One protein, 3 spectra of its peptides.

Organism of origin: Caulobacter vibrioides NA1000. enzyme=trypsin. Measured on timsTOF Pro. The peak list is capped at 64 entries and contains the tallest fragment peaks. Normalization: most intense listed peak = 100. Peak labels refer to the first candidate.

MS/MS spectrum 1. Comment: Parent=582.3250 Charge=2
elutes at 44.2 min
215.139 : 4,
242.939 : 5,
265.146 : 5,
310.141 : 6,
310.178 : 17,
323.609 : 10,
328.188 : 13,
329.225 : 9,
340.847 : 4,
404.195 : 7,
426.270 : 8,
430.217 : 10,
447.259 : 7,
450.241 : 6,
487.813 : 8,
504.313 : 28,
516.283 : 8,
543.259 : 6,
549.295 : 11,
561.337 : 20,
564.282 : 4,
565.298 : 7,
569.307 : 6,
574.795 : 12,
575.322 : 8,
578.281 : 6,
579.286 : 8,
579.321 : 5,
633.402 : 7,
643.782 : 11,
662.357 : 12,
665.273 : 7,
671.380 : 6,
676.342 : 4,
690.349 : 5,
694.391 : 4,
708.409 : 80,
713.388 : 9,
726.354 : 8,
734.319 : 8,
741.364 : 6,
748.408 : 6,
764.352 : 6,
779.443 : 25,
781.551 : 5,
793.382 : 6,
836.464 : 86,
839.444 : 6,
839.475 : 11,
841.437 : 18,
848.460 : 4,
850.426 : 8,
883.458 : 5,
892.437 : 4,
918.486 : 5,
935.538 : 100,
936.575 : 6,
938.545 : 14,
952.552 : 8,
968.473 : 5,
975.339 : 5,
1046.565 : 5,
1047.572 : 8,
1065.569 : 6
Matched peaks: y_4 at 504.313; y_5 at 561.337; y_6 at 708.409; y_7 at 779.443; y_8 at 836.464; y_9 at 935.538; b_3 at 328.188; y_10-H2O at 1046.565; y_10-NH3 at 1047.572; b_3-H2O at 310.178
Candidates:
- VEVGAFGPFIK | almost certain, 99%

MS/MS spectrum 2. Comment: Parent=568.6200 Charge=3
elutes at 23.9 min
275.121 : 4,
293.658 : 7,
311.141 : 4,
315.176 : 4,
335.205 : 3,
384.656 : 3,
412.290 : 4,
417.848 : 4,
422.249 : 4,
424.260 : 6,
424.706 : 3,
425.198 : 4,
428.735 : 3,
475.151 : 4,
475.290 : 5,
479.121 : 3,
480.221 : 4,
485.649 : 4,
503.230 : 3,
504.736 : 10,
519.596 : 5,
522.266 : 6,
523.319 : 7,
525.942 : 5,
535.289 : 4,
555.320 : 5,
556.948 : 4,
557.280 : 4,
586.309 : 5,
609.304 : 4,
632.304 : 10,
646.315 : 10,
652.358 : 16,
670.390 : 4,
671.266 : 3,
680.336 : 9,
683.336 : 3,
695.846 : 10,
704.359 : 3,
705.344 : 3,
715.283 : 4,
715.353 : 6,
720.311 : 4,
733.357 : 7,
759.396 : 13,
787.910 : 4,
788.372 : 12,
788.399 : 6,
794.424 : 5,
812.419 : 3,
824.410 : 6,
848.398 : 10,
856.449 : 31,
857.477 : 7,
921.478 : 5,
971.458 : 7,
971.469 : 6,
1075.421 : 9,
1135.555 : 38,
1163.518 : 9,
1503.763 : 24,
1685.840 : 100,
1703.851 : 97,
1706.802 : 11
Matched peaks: y_4 at 475.290; y_7 at 848.398; y_7^2 at 424.706; y_9 at 1163.518; y_11^2 at 695.846; y_12 at 1503.763; y_13^2 at 787.910; b_6 at 670.390; b_7 at 856.449; b_7^2 at 428.735; b_8 at 971.469; y_5-H2O at 586.309; y_5-H2O^2 at 293.658; y_6-H2O at 715.353; b_4-H2O at 424.260; b_5-H2O at 523.319; b_6-H2O at 652.358; p at 1703.851; int ALKV at 412.290
Candidates:
- EALKVEWDEEKAEK | almost certain, 99%

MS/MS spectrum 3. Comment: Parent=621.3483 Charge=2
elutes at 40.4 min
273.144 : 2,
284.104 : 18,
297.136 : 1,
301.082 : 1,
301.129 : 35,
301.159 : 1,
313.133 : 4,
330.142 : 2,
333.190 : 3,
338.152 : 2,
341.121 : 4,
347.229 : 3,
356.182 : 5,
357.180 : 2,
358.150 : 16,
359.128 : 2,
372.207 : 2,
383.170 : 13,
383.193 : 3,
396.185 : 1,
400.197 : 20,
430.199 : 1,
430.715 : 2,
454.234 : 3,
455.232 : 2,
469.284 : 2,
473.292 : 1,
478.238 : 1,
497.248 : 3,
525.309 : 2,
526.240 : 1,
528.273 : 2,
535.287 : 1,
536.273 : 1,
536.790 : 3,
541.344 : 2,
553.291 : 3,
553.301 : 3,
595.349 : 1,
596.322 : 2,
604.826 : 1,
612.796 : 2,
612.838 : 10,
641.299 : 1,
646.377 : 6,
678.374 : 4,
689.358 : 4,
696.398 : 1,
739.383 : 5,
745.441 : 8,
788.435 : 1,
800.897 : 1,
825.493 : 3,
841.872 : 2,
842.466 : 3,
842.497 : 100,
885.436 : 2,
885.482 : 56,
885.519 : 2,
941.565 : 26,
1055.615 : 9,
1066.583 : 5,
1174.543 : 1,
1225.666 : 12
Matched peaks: y_3 at 347.229; y_6 at 646.377; y_7 at 745.441; y_8 at 842.497; y_9 at 941.565; y_10 at 1055.615; b_2 at 301.129; b_3 at 400.197; b_4 at 497.248; b_5 at 596.322; b_2-NH3 at 284.104; b_3-NH3 at 383.170; a_3 at 372.207; p-NH3^2 at 612.838; int PVGE at 383.193
Candidates:
- WNVPVGEITVK | almost certain, 99%

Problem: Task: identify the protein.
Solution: Aerobic-type carbon monoxide dehydrogenase, large subunit CoxL (CCNA_00021, A0A0H3C4A2).

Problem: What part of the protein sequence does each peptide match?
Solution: VEVGAFGPFIK (47-57), WNVPVGEITVK (150-160), EALKVEWDEEKAEK (284-297).

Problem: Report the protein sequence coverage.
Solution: Of the 730 residues in the protein, the peptides cover 36, or 5%.